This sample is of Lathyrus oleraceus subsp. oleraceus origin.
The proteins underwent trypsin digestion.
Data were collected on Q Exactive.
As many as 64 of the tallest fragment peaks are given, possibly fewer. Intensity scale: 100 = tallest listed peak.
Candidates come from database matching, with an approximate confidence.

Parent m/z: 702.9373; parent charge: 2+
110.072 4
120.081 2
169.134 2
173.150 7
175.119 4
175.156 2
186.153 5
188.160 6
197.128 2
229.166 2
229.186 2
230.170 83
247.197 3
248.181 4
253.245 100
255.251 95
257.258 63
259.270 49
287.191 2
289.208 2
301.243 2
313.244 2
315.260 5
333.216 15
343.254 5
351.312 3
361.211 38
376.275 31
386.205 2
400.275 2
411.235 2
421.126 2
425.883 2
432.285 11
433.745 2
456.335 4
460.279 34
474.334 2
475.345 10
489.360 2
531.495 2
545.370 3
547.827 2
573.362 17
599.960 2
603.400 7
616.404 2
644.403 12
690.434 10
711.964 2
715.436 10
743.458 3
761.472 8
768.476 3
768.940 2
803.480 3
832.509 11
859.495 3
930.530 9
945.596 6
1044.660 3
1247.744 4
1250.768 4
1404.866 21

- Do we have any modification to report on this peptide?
  Affirmative: a TMT 6/10/11-plex tag on the N-terminus and a TMT 6/10/11-plex tag on K10.

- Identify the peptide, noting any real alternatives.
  {"(+229.16)-MVIAASGAVK(+229.16)": "99%"}

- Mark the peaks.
  230.170 (intact tag), 333.216 (a1), 361.211 (b1), 376.275 (y1), 432.285 (a2), 460.279 (b2), 475.345 (y2), 545.370 (a3), 573.362 (b3), 603.400 (y4), 616.404 (a4), 644.403 (b4), 690.434 (y5), 715.436 (b5), 743.458 (y6-H2O), 761.472 (y6), 832.509 (y7), 859.495 (b7), 930.530 (b8), 945.596 (y8), 1044.660 (y9), 1404.866 (precursor)

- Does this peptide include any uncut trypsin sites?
  No missed cleavages.

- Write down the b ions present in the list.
  b1, b2, b3, b4, b5, b7 and b8.